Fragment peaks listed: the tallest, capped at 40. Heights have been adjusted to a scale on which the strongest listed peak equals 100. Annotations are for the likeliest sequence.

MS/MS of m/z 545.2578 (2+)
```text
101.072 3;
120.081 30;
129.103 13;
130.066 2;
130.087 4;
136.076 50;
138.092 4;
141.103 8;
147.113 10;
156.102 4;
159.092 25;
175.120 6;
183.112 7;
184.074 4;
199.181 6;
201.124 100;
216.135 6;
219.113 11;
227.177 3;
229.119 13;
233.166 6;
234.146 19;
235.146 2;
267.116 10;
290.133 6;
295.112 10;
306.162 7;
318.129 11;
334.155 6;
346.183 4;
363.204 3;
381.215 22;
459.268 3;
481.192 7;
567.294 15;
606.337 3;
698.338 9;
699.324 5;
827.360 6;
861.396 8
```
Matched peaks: 120.081 (F immonium), 129.103 (y1-18), 130.087 (y1-17), 136.076 (Y immonium), 147.113 (y1), 159.092 (W immonium), 201.124 (a2), 216.135 (y2-18), 229.119 (b2), 234.146 (y2), 267.116 (int(YM-28)), 290.133 (int(MW-28)), 295.112 (int(YM)), 306.162 (int(WF-28)), 318.129 (int(MW)), 334.155 (int(WF)), 363.204 (y3-18), 381.215 (y3), 481.192 (int(YMW)), 567.294 (y4), 698.338 (y5), 861.396 (y6)
Call: DLYMWFSK (secure)
Theoretical neutral mass: 1088.5001 Da
Error: +0.9 ppm
Bond coverage: 6 of 7
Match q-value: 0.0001
Measured neutral mass: 1088.501 Da

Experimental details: Source organism: Neurospora crassa. Recorded for this sample: strain: FGSC 2489; genotype: wild type; medium: Vogel's salts, pre-grown on 2% sucrose; treatment: D-xylose; dose: 2 mM; time: 2 minute. Digest: trypsin. Instrument for these spectra: Q Exactive.